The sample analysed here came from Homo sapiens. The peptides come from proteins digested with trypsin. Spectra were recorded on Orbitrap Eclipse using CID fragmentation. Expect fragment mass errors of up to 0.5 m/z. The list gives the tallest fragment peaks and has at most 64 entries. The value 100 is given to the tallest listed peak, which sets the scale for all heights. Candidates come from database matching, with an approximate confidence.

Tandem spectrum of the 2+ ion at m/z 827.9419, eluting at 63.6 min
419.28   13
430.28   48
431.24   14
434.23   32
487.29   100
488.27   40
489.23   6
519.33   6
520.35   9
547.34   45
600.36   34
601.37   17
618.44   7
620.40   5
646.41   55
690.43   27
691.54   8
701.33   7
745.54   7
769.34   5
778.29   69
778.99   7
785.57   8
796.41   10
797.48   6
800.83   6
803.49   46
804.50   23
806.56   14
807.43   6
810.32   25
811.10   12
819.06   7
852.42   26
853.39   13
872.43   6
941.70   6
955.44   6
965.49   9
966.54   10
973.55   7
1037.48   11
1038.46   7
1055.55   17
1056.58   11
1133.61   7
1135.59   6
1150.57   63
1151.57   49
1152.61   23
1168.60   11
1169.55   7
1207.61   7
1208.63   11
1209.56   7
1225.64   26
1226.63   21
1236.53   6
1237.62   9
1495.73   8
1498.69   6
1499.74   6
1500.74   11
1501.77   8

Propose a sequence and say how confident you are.
* (+304.21)-NTGIIC(+47.98)TIGPASR (probable)

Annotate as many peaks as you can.
y5 at 487.29; b8-18 at 1150.57; b8-18 13C at 1151.57; y4 at 430.28; b5 at 803.49; y5 13C at 488.27; y6 at 600.36; b4 at 690.43; b9 at 1225.64; y8 at 852.42; b5 13C at 804.50; b9 13C at 1226.63; b7 at 1055.55; y6 13C at 601.37; y4 13C at 431.24; b1 at 419.28; y8 13C at 853.39; b7 13C at 1056.58; b7-18 at 1037.48; b9-17 at 1208.63; b8 at 1168.60; b2 at 520.35; y9 at 965.49; b4 13C at 691.54; b5-18 at 785.57; b9-17 13C at 1209.56; y7 at 701.33; b8 13C at 1169.55; p-18^2+ at 819.06; b9-18 at 1207.61; y12 at 1236.53; y11 at 1135.59

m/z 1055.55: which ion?
The signal at m/z 1055.55 is annotated b7: the first 7 residues (NTGIICT), charge 1+.

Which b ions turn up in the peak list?
b1, b2, b4, b5, b7, b8 and b9.

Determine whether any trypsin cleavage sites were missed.
Missed sites: 0.

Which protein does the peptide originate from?
Pyruvate kinase PKM (PKM, P14618), residues 44 to 56.